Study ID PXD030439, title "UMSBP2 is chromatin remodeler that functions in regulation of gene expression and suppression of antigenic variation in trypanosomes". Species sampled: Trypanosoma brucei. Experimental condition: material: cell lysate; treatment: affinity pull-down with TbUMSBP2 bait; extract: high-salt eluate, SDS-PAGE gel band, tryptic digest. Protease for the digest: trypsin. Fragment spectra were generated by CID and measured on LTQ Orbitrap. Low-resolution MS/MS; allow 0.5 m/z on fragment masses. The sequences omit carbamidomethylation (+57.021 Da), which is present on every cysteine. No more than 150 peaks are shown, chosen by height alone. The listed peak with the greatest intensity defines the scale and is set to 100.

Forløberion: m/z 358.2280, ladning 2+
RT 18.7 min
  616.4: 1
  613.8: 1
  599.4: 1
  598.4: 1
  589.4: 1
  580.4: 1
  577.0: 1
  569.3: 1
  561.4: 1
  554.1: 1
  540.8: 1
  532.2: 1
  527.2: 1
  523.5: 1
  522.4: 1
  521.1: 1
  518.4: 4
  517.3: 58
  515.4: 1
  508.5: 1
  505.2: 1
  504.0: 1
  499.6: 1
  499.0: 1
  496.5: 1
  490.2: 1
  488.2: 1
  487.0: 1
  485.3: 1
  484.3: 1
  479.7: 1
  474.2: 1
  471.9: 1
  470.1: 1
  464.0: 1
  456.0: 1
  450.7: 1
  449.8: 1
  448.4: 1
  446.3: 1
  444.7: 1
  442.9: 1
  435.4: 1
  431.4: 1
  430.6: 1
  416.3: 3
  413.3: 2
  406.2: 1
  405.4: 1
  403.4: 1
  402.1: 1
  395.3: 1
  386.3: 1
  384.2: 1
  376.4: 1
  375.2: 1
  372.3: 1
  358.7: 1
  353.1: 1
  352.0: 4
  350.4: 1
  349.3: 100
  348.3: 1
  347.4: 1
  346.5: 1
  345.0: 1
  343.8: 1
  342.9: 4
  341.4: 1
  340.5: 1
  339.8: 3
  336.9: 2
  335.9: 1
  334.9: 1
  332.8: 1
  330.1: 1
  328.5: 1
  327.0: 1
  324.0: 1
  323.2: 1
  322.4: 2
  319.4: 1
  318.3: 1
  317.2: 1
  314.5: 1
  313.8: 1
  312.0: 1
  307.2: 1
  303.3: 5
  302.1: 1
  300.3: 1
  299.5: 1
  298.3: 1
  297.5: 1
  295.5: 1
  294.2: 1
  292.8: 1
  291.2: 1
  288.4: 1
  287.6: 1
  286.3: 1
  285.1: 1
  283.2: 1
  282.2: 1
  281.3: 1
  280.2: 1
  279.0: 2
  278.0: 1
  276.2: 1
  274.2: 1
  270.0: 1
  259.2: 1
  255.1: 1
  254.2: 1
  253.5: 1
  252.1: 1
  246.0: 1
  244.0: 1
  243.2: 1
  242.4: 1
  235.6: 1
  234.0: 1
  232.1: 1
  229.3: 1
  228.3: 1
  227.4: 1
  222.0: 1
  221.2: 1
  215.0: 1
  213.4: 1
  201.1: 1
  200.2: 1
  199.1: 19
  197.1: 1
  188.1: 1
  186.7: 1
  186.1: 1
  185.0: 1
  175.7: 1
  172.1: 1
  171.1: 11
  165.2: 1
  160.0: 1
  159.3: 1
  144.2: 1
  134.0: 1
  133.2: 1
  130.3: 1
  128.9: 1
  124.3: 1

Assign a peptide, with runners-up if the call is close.
VVTIAGR - high

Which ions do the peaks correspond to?
171.1 = a(2), 199.1 = b(2), 303.3 = y(3), 349.3 = p-H2O^2+, 413.3 = b(4), 416.3 = y(4), 517.3 = y(5), 518.4 = y(5) isotope